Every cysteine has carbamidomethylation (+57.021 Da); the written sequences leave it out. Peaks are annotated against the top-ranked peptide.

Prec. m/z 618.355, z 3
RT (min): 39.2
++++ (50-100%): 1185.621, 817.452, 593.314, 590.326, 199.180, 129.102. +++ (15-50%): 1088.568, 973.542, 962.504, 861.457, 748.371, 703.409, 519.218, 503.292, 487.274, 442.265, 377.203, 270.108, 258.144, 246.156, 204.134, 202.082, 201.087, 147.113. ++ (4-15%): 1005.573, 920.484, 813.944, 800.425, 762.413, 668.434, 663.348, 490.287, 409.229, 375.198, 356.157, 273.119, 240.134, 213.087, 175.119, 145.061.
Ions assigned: 175.12 [y1 +R] | 246.16 [y2 +A] | 375.20 [y3 +E] | 503.29 [y4 +K] | 590.33 [y5 +S] | 703.41 [y6 +I] | 817.45 [y7 +N] | 409.23 [y7++] | 973.54 [y9 +GV] | 487.27 [y9++] | 1088.57 [y10 +D] | 1185.62 [y11 +P] | 593.31 [y11++] | 813.94 [y15++] | 668.43 [b6] | 800.43 [y7-NH3] | 199.18 [a2] | 201.09 [internal EA] | 213.09 [internal PD] | 240.13 [internal KE-H2O] | 258.14 [internal KE] | 270.11 [internal PDG] | 442.27 [internal IKEA]
Top hit: IIKEALPDGVNISKEAR (confidence 99%)
Modified residues: none | Backbone bonds with an ion: 11 of 16 | From protein: DNA polymerase epsilon subunit 3 (POLE3, Q9NRF9) | Location: 18-34 | Protein's organism: Homo sapiens | Observed mass: 1852.043 Da
Another precursor seems to contribute: SGGATIEELTEK/2 at m/z 617.81, with 145.06 [b2] | 147.11 [y1] | 202.08 [b3] | 273.12 [b4] | 377.20 [y3] | 490.29 [y4] | 748.37 [y6] | 861.46 [y7] | 962.50 [y8]

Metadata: The sample material stems from Homo sapiens. Sample conditions: clinical group: histologically normal; time: fetal; material: ovary; extract: basic reversed-phase peptide fractionation; method: basic reversed-phase fractionation, LTQ Orbitrap Elite; fraction: 23. Cleaved with trypsin. Fragmentation by HCD.